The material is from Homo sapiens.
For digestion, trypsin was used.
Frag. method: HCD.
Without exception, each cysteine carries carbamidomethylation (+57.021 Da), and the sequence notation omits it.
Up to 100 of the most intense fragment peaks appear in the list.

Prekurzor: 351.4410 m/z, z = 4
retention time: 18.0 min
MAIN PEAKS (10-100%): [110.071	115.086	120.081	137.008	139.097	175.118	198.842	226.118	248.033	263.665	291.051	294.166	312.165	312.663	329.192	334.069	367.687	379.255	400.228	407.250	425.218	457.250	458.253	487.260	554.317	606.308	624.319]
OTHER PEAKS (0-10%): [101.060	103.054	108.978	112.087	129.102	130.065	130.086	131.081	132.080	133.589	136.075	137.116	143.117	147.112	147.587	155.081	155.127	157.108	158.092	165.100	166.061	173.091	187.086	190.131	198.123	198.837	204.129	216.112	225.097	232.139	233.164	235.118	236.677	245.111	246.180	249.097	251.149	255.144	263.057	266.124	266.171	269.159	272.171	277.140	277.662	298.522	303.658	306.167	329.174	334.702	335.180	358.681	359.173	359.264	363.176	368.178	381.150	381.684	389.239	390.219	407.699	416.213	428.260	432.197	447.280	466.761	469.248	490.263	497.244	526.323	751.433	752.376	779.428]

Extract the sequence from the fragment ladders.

Precursor neutral mass is 1401.735 Da (m/z 351.4410, charge state 4+).

y series, C-terminal residue first, counted from water plus a proton (19.018):
y1 175.118: +156.100 = R
y2 232.139: +57.021 = G
y3 329.192: +97.053 = P
y4 400.228: +71.036 = A
y5 487.260: +87.032 = S
y6 624.319: +137.059 = H
y7 752.376: +128.057 = Q
Difference between MH+ and the last y ion: 650.37 = a gap that this step does not resolve

b-ion ladder, read starting at the N-terminus, from a single proton (1.007):
b2 294.166: +293.159 = tentatively H + R, order unknown
b3 407.250: +113.084 = L/I
b4 554.317: +147.067 = F
b6 779.428: +225.111 = tentatively P + Q, order unknown

Across the two ladders, b 554.317 to the complement of y 752.376: 97.06 = P

Reading, N- to C-terminus: <gap 293.159>LFPQHSAPGR (unresolved stretches are given as masses). L = Leu or Ile.

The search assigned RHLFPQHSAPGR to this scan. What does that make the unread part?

293.159: RH, 293.160 by calculation
Total: 1401.738 Da calculated, 1401.735 Da from the precursor.

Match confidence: confident, 99%
Interpreted peaks: 110.071 Imm-H, 112.087 Imm-R-NH3, 120.081 Imm-F, 147.587 b2^2+, 155.081 internal PG, 157.108 y1-H2O, 158.092 y1-NH3, 165.100 y3^2+, 175.118 y1, 198.123 internal PQ-CO, 204.129 b3^2+, 225.097 internal HS, 226.118 internal PQ, 232.139 y2, 251.149 internal HL, 266.124 internal QH, 266.171 a2, 277.140 b2-NH3, 277.662 b4^2+, 294.166 b2, 303.658 y6-H2O^2+, 306.167 b7^3+, 312.165 y3-NH3, 312.663 y6^2+, 329.192 y3, 335.180 b8^3+, 363.176 internal PQH, 367.687 y7-H2O^2+, 368.178 y7-NH3^2+, 379.255 a3, 389.239 b3-H2O, 390.219 b6^2+, 400.228 y4, 407.250 b3, 425.218 y8^2+, 469.248 y5-H2O, 487.260 y5, 526.323 a4, 554.317 b4, 606.308 y6-H2O, 624.319 y6, 751.433 a6, 752.376 y7, 779.428 b6